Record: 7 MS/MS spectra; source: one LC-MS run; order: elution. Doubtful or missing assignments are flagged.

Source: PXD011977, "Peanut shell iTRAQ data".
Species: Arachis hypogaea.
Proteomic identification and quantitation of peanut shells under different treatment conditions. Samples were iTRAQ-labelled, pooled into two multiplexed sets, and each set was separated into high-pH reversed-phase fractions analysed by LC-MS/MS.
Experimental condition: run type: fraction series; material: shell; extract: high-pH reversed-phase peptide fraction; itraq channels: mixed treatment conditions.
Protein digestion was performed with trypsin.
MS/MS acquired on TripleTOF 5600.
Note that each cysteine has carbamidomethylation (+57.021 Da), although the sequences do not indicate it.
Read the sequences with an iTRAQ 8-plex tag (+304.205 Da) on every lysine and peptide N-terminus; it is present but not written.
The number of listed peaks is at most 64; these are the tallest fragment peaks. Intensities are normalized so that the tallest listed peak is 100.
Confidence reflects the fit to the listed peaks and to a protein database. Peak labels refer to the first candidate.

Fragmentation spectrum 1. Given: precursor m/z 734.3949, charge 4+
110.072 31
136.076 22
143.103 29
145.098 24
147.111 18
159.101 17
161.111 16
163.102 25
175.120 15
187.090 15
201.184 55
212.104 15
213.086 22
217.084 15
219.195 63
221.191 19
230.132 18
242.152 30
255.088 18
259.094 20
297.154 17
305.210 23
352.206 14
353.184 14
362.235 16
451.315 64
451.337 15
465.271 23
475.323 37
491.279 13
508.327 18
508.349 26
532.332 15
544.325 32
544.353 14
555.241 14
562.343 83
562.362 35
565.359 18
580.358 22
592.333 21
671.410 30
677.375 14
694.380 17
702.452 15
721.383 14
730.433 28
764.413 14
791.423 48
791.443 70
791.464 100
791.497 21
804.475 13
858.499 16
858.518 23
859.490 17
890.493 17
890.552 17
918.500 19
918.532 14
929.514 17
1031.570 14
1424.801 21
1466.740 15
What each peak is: y1 = 451.315 | y2 = 580.358 | y4 = 791.464 | b1 = 362.235 | b2 = 475.323 | b3 = 562.343 | b5 = 730.433 | b6 = 858.499 | y3-NH3 = 677.375 | internal PAQ = 297.154 | tag ion = 305.210
Proposed sequence: GLSPAQATMGSEQIQLQVPNEK (strong)
Residues whose order the peaks leave open: P4-A5, A7-V18, P19-N20

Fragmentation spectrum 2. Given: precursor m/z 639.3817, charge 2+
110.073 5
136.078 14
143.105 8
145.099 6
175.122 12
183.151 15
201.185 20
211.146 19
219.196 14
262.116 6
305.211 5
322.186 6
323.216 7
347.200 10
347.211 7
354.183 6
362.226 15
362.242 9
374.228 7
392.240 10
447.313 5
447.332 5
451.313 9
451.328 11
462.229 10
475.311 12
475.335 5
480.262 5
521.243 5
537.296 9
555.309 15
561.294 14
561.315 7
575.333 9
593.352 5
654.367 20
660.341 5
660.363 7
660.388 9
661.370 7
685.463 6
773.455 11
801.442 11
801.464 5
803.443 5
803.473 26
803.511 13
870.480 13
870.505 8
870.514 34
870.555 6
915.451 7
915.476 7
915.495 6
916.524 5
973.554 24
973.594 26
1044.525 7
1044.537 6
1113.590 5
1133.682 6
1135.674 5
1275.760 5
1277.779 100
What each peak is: y1 = 175.122 | y2 = 322.186 | y4 = 480.262 | y5 = 593.352 | y7 = 803.473 | b1 = 362.242 | b2 = 475.311 | b4 = 685.463 | y5-H2O = 575.333 | a2 = 447.332
Proposed sequence: GLPIIGTFR (strong)
Residues whose order the peaks leave open: P3-I4, G6-T7
Apparently also in the isolation window: SYVFNEPLVVDATR, charge 3, m/z 638.66; its peaks: y7 = 773.455 | y8 = 870.514 | b5 = 915.495 | b6 = 1044.537

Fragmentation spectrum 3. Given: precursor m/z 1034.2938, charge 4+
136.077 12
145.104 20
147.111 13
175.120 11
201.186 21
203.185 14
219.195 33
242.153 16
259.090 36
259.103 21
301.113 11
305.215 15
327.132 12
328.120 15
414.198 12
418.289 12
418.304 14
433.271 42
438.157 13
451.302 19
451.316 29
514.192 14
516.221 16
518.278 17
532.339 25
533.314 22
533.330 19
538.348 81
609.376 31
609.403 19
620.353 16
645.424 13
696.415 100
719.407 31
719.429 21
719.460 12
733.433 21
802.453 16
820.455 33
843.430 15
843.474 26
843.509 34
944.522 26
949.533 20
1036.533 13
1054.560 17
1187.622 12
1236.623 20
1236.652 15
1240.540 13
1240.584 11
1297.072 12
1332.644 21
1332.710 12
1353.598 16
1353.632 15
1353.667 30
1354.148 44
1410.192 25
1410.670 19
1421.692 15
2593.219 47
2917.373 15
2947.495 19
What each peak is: y1 = 451.316 | y2 = 538.348 | y23²⁺ = 1421.692 | b1 = 418.304 | b12²⁺ = 802.453 | b23²⁺ = 1353.667 | immonium Y = 136.077 | tag ion = 305.215
Proposed sequence: IHDLIGTHTDVPAPDMGTGPQTM[Oxidation]AWILDEYSK (very weak); or IHDLIGTHTDVPAPDM[Oxidation]GTGPQTMAWILDEYSK (very weak)
Too few site-determining ions to place the modification firmly.

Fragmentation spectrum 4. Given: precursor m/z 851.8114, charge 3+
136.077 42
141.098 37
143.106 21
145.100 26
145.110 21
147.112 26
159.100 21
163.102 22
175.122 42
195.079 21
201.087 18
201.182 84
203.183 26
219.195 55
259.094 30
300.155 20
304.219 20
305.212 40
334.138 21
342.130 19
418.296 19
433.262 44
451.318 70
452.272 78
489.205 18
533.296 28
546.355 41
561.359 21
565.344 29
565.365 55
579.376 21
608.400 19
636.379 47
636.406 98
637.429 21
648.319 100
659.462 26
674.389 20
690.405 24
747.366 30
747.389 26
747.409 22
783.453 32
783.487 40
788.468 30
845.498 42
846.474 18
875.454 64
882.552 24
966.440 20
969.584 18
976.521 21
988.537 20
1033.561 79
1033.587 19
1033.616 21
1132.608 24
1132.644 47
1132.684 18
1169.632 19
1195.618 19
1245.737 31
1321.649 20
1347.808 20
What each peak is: y1 = 451.318 | y2 = 579.376 | y7 = 1195.618 | b2 = 546.355 | b4 = 788.468 | b5 = 845.498 | b7 = 1033.561 | b8 = 1132.644 | b9 = 1245.737 | y3-NH3 = 690.405 | tag ion = 305.212
Proposed sequence: QLLEGMGVLLTEEEQQK (very strong)
Residues whose order the peaks leave open: Q1-L2, L3-E4, M6-G7, T11-Q15

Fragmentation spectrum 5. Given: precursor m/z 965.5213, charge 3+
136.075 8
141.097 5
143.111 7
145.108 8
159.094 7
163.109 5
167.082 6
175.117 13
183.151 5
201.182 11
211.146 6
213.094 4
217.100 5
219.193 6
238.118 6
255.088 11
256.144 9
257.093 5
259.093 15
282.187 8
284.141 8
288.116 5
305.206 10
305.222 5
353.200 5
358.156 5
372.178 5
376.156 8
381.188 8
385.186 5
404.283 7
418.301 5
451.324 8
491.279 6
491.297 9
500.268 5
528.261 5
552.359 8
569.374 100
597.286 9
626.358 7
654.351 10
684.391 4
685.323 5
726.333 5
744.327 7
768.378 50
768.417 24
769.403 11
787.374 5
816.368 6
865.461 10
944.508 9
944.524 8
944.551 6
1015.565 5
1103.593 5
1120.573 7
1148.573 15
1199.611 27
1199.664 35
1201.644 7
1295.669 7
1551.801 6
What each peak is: y1 = 175.117 | y5 = 569.374 | y6 = 684.391 | y8 = 944.524 | y9 = 1015.565 | y11 = 1199.664 | b1 = 491.297 | b2 = 654.351 | b4 = 865.461 | b6 = 1148.573 | b7 = 1295.669 | y5-NH3 = 552.359 | b5-H2O = 944.508 | a2 = 626.358 | internal PPWF = 528.261 | immonium Y = 136.075 | immonium W = 159.094
Proposed sequence: WYNPPWFSEAIPSAPYDPLALR (very strong)
Residues whose order the peaks leave open: N3-P4, P5-W6, S8-I11, P12-S13, P15-Y16, P18-L21

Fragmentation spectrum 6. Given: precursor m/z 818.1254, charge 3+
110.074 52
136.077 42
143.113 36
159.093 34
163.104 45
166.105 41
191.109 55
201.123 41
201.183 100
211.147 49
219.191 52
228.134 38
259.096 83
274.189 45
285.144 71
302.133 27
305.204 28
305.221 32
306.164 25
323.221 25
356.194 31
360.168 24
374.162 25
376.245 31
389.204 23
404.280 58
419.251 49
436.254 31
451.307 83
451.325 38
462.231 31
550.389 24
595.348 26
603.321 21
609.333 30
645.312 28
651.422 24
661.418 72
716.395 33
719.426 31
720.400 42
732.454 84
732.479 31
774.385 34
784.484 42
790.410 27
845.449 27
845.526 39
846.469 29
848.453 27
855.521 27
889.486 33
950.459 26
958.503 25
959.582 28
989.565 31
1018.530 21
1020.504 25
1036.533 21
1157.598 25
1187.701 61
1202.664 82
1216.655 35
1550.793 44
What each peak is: y2 = 274.189 | y5 = 603.321 | y6 = 716.395 | y7 = 845.449 | y8 = 958.503 | y10 = 1202.664 | b1 = 404.280
Proposed sequence: VSLTETTVDPFLELVDDVR (strong)
From protein: Bromo domain-containing protein (Ahy_A03g016659, A0A445E3X5)
Residues whose order the peaks leave open: S2-D9, P10-F11, V15-D17, V18-R19

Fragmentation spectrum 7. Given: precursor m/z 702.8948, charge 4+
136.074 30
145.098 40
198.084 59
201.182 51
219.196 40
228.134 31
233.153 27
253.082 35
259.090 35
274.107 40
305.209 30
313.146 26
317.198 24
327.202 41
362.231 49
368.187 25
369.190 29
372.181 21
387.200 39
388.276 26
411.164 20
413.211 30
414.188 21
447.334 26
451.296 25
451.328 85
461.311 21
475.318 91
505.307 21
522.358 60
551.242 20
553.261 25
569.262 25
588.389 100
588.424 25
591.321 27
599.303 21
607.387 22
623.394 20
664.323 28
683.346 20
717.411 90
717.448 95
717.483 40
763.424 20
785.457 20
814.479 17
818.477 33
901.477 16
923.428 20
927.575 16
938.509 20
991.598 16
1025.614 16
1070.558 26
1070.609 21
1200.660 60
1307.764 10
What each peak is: y2 = 522.358 | y3 = 623.394 | y7 = 1070.558 | b1 = 362.231 | b2 = 475.318 | b3 = 588.389 | b4 = 717.448 | b5 = 814.479 | b6 = 927.575 | b9 = 1200.660 | y6-H2O = 938.509 | internal IVN = 327.202 | tag ion = 305.209
Proposed sequence: GIIEPISDAIVNLVNADFTAK (strong)
From protein: D-3-phosphoglycerate dehydrogenase (Ahy_B04g068939, A0A444ZB77)
Residues whose order the peaks leave open: S7-A9, I10-V14, N15-F18, A20-K21